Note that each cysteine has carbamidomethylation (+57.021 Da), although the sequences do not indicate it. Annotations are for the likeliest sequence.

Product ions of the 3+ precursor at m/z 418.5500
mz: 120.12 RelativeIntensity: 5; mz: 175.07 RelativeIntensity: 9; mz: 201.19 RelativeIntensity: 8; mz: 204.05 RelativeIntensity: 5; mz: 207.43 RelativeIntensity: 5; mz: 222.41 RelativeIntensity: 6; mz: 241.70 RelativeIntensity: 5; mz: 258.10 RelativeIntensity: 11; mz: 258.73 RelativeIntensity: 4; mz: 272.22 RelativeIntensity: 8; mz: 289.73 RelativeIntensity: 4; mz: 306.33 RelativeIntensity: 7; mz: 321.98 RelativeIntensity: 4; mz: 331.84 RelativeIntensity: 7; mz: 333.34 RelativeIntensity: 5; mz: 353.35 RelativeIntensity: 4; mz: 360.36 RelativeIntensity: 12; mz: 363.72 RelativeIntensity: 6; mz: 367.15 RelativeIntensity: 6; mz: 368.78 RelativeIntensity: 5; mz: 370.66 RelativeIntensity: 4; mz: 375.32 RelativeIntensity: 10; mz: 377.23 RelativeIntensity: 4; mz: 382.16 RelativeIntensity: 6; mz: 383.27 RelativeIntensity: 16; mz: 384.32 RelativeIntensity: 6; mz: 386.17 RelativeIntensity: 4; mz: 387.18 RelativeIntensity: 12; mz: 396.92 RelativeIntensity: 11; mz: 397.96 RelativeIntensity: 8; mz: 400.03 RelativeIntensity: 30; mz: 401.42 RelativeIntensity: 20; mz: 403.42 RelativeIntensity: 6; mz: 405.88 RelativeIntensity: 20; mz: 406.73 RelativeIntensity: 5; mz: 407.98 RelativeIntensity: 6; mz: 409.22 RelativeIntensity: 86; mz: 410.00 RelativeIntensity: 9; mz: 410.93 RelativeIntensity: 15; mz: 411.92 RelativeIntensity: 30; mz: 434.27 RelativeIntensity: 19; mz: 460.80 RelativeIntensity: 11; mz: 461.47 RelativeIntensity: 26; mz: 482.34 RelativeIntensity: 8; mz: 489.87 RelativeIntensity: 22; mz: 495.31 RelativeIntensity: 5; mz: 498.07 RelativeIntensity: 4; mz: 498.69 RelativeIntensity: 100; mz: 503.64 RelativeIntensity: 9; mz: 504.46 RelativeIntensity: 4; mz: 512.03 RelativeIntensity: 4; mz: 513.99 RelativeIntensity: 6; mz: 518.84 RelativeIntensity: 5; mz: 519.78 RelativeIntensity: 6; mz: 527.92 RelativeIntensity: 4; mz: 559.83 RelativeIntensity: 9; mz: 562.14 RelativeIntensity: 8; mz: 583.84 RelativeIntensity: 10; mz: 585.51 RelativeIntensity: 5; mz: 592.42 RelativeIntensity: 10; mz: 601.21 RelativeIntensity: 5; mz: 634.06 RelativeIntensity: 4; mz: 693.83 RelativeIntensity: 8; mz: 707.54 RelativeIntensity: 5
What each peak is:
* 120.12 = F immonium
* 258.10 = b2
* 360.36 = y3
* 387.18 = b3
* 434.27 = y7^2
* 461.47 = y4
* 489.87 = y8-H2O^2
* 498.69 = y8^2
* 707.54 = y6
Best match: [+42.0106]-SKECFVTGRK
How sure: moderate
Alternative assignments: SK[+42.0106]ECFVTGRK (very weak)
Positional isomers that this scan does not fully resolve.

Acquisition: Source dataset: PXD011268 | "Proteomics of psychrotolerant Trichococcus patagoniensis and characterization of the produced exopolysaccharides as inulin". The sample was sourced from Trichococcus patagoniensis. Enzymatic digestion was performed using trypsin. The peptide ions were fragmented by CID; the mass spectrometer was LTQ Orbitrap. Expect fragment mass errors of up to 0.5 m/z.